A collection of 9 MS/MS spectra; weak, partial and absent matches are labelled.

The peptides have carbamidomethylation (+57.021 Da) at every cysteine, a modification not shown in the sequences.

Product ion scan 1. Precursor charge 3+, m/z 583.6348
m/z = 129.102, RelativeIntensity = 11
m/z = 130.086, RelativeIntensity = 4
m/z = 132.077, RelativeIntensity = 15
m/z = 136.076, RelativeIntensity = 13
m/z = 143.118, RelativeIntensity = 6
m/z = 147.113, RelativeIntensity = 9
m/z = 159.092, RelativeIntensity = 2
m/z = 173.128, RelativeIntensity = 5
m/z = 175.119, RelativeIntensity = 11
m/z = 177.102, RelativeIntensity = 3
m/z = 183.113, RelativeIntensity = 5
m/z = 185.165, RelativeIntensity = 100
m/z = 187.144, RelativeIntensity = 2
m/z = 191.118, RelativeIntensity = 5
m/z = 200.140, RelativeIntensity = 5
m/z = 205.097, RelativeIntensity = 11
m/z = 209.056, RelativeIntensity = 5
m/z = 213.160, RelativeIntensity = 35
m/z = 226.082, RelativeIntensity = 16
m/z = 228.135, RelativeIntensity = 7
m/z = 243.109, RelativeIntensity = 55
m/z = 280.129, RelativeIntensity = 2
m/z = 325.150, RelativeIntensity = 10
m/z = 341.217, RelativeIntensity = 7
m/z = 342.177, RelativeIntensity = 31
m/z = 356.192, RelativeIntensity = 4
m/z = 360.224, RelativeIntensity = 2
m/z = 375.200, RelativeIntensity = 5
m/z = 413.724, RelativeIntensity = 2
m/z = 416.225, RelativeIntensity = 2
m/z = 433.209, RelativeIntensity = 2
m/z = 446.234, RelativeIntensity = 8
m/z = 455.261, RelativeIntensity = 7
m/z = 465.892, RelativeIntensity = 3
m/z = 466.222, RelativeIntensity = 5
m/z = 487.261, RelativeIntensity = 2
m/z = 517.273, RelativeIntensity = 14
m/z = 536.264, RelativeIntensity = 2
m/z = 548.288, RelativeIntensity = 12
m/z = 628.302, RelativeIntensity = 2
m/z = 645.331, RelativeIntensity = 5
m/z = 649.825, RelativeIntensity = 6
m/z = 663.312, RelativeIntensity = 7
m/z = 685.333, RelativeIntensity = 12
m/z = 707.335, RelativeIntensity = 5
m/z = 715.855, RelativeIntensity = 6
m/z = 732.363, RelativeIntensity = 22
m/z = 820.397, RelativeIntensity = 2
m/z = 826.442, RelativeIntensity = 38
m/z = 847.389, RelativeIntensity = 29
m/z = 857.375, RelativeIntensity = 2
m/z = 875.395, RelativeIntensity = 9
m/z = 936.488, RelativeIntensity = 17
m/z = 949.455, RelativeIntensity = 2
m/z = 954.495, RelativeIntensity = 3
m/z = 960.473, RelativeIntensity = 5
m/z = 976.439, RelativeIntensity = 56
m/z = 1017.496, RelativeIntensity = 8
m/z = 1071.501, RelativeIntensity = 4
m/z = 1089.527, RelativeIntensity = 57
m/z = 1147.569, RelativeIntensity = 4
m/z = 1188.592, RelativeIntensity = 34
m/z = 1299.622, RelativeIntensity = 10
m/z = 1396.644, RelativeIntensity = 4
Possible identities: unknown

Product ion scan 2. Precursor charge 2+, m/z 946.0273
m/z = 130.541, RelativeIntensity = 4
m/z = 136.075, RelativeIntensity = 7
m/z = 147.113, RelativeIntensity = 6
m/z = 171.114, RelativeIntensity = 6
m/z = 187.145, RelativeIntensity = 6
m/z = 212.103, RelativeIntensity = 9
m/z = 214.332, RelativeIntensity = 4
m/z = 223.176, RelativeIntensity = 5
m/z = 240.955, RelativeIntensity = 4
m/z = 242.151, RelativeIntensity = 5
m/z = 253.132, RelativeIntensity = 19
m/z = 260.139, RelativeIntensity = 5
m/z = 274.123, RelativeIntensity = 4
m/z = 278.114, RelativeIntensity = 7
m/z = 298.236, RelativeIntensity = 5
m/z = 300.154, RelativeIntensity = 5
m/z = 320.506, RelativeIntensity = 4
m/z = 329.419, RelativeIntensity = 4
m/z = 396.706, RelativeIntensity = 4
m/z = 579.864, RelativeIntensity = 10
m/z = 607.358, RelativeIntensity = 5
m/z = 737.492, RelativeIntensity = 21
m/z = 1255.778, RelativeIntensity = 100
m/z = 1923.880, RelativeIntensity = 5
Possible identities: unknown

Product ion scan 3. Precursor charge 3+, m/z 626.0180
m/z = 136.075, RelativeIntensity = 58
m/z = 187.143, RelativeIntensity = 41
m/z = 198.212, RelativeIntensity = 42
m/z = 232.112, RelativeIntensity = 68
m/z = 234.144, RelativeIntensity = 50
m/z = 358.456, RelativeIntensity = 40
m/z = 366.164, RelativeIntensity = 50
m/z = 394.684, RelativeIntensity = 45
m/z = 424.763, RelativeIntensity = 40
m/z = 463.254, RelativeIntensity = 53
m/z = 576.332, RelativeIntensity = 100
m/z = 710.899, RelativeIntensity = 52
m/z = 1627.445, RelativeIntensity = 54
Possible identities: not identified

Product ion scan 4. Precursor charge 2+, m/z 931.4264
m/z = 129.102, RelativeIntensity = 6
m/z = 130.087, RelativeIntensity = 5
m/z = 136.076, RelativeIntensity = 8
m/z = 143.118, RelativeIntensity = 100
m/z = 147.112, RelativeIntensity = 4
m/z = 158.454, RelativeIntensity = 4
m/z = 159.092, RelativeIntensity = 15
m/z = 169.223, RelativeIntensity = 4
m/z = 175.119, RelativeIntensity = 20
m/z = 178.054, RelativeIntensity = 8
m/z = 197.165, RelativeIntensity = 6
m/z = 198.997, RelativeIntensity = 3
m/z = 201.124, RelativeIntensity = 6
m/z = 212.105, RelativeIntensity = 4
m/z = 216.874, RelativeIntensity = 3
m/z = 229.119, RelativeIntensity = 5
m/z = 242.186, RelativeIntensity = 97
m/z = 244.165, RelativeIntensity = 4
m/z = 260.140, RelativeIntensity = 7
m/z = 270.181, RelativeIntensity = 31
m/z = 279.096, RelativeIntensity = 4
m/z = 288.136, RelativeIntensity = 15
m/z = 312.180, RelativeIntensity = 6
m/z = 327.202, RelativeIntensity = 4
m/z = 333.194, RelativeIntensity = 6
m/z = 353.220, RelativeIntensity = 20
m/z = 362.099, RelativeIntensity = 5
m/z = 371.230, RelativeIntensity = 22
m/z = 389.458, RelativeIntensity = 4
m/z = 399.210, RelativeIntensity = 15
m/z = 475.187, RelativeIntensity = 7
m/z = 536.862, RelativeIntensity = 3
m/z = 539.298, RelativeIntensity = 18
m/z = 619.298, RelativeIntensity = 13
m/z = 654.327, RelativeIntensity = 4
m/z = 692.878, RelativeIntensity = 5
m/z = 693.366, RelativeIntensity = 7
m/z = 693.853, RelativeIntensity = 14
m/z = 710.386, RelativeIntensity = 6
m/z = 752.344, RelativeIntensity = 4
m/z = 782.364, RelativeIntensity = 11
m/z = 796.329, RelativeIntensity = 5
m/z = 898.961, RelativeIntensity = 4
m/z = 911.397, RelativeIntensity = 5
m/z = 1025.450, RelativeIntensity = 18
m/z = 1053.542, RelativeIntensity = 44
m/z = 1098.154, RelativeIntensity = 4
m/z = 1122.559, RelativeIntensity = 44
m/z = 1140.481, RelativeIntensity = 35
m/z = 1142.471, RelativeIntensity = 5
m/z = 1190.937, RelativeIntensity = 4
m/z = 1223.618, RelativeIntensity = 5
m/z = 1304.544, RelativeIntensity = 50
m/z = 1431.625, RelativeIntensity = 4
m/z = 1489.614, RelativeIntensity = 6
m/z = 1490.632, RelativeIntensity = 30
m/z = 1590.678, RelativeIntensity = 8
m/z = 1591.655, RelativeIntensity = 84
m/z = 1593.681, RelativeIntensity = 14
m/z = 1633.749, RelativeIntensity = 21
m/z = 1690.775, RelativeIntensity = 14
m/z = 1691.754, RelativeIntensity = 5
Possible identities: not identified

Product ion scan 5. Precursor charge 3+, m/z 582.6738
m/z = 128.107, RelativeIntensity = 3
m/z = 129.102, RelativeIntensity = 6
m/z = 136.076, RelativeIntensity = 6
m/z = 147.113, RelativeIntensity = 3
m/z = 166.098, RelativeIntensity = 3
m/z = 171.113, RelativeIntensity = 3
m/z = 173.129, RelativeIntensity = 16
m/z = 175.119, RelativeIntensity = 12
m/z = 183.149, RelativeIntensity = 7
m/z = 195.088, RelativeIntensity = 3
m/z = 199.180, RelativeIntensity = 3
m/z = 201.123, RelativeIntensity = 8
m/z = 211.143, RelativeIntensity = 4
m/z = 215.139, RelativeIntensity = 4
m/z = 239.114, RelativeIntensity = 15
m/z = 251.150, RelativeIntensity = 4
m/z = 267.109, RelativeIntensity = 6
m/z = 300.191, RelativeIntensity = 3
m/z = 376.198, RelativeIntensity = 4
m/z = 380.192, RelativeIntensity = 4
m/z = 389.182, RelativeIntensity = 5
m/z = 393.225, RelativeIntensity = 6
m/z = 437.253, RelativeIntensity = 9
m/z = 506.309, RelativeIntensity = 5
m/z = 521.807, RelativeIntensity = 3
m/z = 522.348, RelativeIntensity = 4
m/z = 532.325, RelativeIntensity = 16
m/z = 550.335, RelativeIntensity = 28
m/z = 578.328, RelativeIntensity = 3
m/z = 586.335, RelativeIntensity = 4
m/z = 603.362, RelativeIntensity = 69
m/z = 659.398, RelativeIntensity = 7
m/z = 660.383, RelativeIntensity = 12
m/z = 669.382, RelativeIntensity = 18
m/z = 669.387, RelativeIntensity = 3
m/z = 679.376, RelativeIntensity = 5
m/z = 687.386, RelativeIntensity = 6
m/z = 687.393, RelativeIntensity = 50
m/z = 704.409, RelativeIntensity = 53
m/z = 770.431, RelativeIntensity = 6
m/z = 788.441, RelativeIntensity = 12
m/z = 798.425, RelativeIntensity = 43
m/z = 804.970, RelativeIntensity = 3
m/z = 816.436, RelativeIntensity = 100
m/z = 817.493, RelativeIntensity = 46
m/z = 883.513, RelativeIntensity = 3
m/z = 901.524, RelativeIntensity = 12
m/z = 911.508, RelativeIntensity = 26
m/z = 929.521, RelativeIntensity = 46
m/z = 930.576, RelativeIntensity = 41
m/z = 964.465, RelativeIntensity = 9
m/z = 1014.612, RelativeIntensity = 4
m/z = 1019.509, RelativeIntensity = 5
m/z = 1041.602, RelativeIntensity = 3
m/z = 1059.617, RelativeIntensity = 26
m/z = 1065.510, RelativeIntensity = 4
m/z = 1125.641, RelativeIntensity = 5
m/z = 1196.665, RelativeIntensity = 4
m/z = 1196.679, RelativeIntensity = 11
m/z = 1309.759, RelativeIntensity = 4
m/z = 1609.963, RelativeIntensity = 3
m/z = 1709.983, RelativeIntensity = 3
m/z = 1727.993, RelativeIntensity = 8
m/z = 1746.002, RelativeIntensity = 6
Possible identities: no confident match

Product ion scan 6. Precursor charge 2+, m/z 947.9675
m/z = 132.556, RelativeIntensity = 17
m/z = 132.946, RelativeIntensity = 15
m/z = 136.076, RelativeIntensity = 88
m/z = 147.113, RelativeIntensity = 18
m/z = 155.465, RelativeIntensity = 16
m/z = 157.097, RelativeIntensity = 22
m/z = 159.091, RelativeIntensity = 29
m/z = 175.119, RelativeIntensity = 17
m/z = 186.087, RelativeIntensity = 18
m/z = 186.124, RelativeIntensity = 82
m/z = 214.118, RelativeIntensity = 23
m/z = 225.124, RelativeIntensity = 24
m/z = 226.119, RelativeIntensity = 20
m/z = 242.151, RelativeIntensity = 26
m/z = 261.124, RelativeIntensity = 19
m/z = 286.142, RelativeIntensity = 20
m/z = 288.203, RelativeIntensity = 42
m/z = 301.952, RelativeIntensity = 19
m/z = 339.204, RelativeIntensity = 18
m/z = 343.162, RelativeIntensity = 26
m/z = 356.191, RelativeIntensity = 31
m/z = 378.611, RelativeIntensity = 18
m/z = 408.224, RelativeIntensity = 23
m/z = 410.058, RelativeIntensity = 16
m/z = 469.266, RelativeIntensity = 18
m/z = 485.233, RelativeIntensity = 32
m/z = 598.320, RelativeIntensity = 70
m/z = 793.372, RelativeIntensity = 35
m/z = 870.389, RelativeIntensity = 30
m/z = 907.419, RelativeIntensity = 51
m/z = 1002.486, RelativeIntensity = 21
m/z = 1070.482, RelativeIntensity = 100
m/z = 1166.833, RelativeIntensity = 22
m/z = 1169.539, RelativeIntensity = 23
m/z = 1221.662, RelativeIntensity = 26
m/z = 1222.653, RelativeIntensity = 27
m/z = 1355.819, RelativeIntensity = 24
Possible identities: {"(ac)-SIQNLQVYNPFEDASK": "85%"}
Modifications: acetylation on the N-terminus; Calculated monoisotopic mass: 1893.9109 Da; Bond coverage: 7 of 15; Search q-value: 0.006; Species: Nematostella vectensis; Order not fixed by the main ion series: S1-N4, P10-S15
Interpreted peaks:
  147.113 y1+
  793.372 y7+
  907.419 y8+
  1070.482 y9+
  1169.539 y10+
  485.233 b4+
  598.320 b5+
  225.124 b2-H2O+
  356.191 IQN internal
  136.076 Y immonium

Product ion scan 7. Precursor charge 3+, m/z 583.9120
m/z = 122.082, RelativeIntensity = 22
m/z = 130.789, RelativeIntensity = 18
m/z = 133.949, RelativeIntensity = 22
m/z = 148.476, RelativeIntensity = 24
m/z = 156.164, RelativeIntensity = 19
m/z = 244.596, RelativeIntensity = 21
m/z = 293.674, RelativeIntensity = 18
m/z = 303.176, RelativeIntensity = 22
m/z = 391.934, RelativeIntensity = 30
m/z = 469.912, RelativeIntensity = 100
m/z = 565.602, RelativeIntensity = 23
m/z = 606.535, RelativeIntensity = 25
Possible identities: {"FM(ox)ETDSESDSNSTRK": "35%"}
Interpreted peaks:
  303.176 y5++

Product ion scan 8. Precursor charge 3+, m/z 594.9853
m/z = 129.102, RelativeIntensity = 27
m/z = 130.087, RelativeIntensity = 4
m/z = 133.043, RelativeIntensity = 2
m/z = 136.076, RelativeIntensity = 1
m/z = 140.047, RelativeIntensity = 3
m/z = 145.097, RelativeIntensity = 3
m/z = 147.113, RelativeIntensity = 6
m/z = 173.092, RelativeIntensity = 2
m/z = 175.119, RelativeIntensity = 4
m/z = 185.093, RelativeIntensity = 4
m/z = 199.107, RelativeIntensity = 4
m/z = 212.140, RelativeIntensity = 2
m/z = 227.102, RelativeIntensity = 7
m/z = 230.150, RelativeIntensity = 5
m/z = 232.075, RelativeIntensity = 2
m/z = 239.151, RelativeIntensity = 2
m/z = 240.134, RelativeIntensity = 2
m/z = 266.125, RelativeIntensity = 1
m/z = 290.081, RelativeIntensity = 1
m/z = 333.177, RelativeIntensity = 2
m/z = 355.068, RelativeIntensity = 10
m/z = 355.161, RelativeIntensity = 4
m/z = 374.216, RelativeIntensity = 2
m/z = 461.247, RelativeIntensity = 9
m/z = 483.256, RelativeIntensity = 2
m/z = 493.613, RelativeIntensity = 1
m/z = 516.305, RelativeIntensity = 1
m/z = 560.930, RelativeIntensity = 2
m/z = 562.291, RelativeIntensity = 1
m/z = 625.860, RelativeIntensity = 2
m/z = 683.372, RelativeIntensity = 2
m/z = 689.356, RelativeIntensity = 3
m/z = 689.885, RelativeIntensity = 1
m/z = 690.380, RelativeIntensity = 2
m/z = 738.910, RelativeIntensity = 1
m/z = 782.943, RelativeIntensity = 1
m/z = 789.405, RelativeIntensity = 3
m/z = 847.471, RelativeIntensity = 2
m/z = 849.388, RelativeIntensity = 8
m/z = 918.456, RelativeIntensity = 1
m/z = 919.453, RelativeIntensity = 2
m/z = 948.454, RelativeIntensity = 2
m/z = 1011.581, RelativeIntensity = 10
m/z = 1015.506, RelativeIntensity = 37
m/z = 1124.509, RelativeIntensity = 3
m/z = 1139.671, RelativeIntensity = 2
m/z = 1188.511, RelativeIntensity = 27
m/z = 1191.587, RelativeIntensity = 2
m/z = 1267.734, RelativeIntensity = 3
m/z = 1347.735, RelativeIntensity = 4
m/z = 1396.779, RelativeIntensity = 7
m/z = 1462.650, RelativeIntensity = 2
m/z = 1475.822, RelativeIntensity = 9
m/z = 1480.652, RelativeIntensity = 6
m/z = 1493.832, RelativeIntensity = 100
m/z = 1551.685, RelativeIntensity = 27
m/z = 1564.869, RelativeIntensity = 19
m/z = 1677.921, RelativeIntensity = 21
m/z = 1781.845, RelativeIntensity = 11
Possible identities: none found

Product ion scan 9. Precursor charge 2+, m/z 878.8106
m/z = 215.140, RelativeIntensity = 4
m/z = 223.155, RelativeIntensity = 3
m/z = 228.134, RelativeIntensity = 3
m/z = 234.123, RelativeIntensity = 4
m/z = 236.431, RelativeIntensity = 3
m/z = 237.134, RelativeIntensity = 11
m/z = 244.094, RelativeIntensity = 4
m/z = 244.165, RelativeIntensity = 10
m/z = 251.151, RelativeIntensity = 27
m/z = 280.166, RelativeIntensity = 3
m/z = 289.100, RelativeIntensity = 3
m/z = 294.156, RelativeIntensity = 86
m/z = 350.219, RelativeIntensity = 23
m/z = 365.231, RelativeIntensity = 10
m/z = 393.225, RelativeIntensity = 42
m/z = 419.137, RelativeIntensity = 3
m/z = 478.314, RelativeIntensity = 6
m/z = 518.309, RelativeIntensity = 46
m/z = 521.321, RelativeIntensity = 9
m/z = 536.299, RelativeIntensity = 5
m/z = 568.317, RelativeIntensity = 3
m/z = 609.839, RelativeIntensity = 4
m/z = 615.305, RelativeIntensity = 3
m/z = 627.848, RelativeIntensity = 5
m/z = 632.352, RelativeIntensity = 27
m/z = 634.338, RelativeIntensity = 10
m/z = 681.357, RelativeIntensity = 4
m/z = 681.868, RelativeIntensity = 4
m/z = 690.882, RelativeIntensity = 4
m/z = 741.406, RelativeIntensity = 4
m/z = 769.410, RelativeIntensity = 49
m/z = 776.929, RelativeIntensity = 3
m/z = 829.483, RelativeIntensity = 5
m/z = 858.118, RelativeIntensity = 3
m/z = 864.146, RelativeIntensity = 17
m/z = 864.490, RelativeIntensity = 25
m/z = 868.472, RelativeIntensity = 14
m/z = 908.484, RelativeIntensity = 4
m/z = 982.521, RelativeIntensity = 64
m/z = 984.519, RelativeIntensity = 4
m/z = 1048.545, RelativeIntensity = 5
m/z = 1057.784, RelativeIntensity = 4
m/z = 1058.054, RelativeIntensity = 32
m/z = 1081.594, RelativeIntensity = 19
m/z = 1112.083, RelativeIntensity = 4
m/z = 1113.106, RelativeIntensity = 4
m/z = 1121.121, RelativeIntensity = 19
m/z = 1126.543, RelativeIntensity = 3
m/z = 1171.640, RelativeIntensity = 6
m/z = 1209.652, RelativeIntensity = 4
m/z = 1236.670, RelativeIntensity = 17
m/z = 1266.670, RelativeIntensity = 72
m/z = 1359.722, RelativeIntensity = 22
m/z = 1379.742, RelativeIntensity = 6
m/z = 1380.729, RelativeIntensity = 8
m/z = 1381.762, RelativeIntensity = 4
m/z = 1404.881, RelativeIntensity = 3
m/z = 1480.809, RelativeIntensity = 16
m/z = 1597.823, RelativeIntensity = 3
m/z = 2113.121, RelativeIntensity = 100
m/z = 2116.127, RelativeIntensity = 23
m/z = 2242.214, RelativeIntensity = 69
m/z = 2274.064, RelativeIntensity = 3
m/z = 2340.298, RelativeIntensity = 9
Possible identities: unassigned

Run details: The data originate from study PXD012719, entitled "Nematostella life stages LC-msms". Origin (species): Nematostella vectensis. Protein digestion was performed with trypsin. Acquisition was done on Q Exactive. Peaks come from MaxQuant's processed lists, in which most multiply charged fragments are given as 1+.